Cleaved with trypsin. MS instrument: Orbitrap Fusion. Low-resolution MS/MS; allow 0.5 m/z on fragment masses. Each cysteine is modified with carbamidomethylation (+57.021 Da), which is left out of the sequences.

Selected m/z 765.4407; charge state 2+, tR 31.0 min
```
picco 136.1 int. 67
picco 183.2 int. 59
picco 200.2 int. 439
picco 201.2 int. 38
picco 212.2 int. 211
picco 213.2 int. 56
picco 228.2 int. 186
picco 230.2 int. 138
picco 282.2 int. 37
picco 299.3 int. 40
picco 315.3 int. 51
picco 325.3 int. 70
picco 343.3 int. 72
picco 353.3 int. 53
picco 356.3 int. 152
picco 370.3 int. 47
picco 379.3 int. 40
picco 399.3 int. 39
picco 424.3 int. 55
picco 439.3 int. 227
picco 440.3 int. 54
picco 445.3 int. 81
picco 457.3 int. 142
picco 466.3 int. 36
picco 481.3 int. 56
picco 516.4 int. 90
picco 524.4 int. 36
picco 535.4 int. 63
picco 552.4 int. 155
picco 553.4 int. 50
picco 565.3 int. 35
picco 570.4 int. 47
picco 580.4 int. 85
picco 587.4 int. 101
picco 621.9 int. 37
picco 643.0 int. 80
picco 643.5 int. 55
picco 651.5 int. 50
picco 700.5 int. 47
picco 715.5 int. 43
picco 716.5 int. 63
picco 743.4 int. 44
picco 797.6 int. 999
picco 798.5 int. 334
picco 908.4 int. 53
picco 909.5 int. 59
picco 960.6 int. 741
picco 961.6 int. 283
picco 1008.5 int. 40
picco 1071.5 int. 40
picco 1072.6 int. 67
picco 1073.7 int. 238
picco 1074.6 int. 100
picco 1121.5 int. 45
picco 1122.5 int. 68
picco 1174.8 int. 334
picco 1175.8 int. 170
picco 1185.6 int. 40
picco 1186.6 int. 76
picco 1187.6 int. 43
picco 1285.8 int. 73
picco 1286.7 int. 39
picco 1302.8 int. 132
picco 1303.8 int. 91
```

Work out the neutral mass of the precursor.
1528.867 Da, from (m/z − 1.00728) × 2.

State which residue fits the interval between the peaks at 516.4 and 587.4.
Gap 71.0: alanine (A), residue mass 71.0.

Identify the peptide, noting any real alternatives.
#1 NIQTLYPIAAQVAK (confidence 99%)

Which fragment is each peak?
m/z 445.3: y4
m/z 516.4: y5
m/z 587.4: y6
m/z 700.5: y7
m/z 797.6: y8
m/z 399.3: y8^2
m/z 960.6: y9
m/z 1073.7: y10
m/z 1174.8: y11
m/z 1302.8: y12
m/z 228.2: b2
m/z 356.3: b3
m/z 457.3: b4
m/z 299.3: y3-H2O
m/z 1285.8: y12-NH3
m/z 643.0: y12-H2O^2
m/z 439.3: b4-H2O
m/z 552.4: b5-H2O
m/z 715.5: b6-H2O
m/z 716.5: b6-NH3
m/z 200.2: a2
m/z 136.1: imm. Y
m/z 798.5: y8 iso1
m/z 961.6: y9 iso1
m/z 1074.6: y10 iso1
m/z 1175.8: y11 iso1
m/z 1286.7: y12-NH3 iso1
m/z 1303.8: y12 iso1

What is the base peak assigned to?
m/z 797.6 is assigned as y8, that is, the last 8 residues (PIAAQVAK), charge 1+.

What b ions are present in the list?
b2, b3 and b4.

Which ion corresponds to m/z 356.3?
Peak m/z 356.3 -> b3: the first 3 residues (NIQ), charge 1+.

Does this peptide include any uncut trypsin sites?
No, none.